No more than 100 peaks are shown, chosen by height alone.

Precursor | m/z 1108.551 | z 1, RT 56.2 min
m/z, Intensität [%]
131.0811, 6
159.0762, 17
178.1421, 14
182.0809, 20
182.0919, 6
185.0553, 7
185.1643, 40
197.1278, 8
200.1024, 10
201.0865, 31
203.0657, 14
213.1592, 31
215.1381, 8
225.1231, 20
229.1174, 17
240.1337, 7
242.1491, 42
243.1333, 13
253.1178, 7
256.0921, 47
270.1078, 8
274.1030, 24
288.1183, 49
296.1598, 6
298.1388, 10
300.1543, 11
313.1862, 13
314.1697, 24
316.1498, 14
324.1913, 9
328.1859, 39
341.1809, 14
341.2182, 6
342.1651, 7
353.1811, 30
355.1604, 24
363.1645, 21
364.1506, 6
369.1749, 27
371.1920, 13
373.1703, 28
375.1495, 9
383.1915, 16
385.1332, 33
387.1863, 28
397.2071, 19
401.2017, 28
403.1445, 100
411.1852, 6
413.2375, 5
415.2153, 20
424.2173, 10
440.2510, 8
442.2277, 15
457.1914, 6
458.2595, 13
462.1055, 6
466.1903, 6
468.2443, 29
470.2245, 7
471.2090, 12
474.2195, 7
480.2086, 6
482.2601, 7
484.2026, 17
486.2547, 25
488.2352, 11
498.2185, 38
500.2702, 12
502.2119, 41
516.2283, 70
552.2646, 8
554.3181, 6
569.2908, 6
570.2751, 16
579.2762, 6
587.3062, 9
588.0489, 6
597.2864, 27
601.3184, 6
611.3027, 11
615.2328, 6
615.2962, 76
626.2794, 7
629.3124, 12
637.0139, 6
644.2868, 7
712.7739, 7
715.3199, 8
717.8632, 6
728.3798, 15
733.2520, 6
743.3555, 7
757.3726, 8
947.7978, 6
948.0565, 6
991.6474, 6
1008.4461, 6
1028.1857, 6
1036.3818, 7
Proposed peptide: VIDSAELQAY, secure, 99%
Theoretical neutral mass: 1107.5448 Da
Matched intensity: 22%
Protein: DNA-dependent protein kinase catalytic subunit (PRKDC, P78527)
Taxon: Homo sapiens
Precursor neutral mass: 1107.544 Da
Fragment assignments: 615.2962 is b6, 185.1643 is a2, 328.1859 is b3, 213.1592 is b2, 468.2443 is b5-H2O, 597.2864 is b6-H2O, 486.2547 is b5, 363.1645 is y3-H2O, 415.2153 is b4, 182.0809 is y1, 728.3798 is b7, 458.2595 is a5, 587.3062 is a6, 253.1178 is y2

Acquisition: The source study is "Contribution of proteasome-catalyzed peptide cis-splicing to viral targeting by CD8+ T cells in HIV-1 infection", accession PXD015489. The origin of the sample is Homo sapiens. The sample: strain: C8166; material: T cell line cells; treatment: HIV-1 IIIB infection; extract: HLA class I-bound peptides (W6/32 immunoprecipitation). Was there a digestion step? No, the peptides were measured without protease treatment. Tandem mass spectra were obtained on Orbitrap Fusion Lumos.